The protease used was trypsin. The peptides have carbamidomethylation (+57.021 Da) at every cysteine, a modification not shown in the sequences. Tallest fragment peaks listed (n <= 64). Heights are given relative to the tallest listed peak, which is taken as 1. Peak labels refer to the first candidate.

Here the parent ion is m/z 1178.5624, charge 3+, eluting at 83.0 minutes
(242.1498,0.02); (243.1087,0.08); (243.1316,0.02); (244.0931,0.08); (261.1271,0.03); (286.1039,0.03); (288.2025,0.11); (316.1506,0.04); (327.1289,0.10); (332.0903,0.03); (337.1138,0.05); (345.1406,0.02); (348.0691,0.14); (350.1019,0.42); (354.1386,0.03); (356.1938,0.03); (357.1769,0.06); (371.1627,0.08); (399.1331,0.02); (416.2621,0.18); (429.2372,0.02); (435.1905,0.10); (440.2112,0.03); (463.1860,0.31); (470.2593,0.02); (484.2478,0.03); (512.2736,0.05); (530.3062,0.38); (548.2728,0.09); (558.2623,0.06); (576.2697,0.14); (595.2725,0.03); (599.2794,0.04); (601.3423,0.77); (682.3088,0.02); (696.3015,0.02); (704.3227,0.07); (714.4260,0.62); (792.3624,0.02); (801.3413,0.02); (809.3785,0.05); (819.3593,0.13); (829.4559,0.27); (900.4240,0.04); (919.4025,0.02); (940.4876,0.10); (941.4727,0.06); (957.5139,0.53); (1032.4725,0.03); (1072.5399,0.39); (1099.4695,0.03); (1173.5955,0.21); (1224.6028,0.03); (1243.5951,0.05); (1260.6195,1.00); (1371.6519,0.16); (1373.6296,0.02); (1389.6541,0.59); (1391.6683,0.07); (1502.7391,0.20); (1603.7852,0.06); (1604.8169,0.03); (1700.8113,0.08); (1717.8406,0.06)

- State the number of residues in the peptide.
  A total of 31 residues.

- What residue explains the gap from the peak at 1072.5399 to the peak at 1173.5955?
  With a residue mass of 101.0477, threonine (T) matches the gap of 101.0556.

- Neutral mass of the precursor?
  With 1.00728 as the proton mass, (m/z − 1.00728) × 3 = 3532.665 Da.

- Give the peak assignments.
  1260.62 y11+, 601.34 y5+, 714.43 y6+, 1389.65 y12+, 957.51 y8+, 350.10 b3+, 1072.54 y9+, 530.31 y4+, 463.19 b4+, 829.46 y7+, 1173.60 y10+, 1502.74 y13+, 416.26 y3+, 1371.65 y12-H2O+, 576.27 b5+, 819.36 b7+, 288.20 y2+, 940.49 y8-NH3+, 327.13 internal-DQT-H2O, 435.19 a4+, 548.27 a5+, 243.11 internal-NQ, 244.09 internal-QD, 1700.81 y15-NH3+, 704.32 b6+, 558.26 b5-H2O+, 1717.84 y15+, 357.18 internal-LQD, 1603.79 y14+, 1243.60 y11-NH3+, 512.27 b5-CH4SO+, 316.15 internal-SDL, 900.42 b8-H2O+, 1032.47 b9+, 356.19 internal-NQI, 286.10 b3-CH4SO+, 332.09 b3-H2O+, 470.26 y8-H2O++, 242.15 internal-LQ, 429.24 internal-SDLL, 345.14 internal-DQT, 801.34 b7-H2O+

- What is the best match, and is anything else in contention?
  M[Oxidation]SDLLQDVNQQLDQTANTLESTDQDIANQIR (confidence 99%)

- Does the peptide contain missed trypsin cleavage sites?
  Zero.

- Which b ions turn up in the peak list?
  b3, b4, b5, b6, b7 and b9.